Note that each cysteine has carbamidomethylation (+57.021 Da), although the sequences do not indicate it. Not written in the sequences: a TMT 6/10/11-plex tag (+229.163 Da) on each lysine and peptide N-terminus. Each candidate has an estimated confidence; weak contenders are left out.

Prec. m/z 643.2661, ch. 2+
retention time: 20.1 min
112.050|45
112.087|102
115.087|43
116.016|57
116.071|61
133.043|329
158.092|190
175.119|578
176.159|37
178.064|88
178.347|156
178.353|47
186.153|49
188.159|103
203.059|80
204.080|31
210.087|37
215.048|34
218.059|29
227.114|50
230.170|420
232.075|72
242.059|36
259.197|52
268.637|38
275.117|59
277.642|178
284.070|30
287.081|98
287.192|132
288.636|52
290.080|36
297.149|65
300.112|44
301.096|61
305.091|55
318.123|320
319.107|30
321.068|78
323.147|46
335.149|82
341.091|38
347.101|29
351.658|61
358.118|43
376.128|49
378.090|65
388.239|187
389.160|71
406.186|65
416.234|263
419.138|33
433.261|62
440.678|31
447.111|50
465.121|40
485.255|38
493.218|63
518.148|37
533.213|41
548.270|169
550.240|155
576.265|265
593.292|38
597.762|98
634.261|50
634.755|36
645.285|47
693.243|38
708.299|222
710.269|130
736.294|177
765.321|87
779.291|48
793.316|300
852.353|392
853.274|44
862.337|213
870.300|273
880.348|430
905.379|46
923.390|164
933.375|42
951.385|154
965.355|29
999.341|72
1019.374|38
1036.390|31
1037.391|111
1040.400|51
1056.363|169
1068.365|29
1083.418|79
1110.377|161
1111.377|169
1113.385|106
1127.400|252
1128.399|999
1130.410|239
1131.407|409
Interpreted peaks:
175.119,y1 +R
335.149,y2 +C
406.186,y3 +A
493.218,y4 +S
550.240,y5 +G
710.269,y6 +C
870.300,y7 +C
999.341,y8 +E
287.192,b1 +G
416.234,b2 +E
576.265,b3 +C
736.294,b4 +C
793.316,b5 +G
880.348,b6 +S
951.385,b7 +A
158.092,y1-NH3
318.123,y2-NH3
389.160,y3-NH3
533.213,y5-NH3
693.243,y6-NH3
853.274,y7-NH3
862.337,b6-H2O
933.375,b7-H2O
259.197,a1
388.239,a2
548.270,a3
708.299,a4
765.321,a5
852.353,a6
923.390,a7
634.261,prec-H2O++
634.755,prec-NH3++
287.081,int CGS-H2O
301.096,int SAC-H2O
305.091,int CGS
319.107,int SAC
376.128,int CGSA
378.090,int CCG
465.121,int CCGS
112.087,immonium R-NH3
133.043,immonium C(cam)
230.170,intact tag
Peptide: GECCGSACR (very strong)
Elemental formula: C44[13C]4H81N16[15N]O18S3; Mass error: -2.8 ppm; Explained intensity: 56%; Cleavages seen: 8 of 8; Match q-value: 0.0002; From protein: Uncharacterized protein C1orf53 (C1orf53, Q5VUE5); Residues: 113-121; Taxon: Homo sapiens; Neutral mass: 1284.518 Da; Residues the ladder does not order: none

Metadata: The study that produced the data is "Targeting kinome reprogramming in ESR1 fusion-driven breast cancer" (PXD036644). The study's record names Homo sapiens and Mus musculus. Sample conditions: material: patient-derived xenograft tumor; clinical group: ER-positive breast cancer; fraction: 05. Digested with trypsin. How were the spectra acquired? On LTQ Orbitrap, using HCD.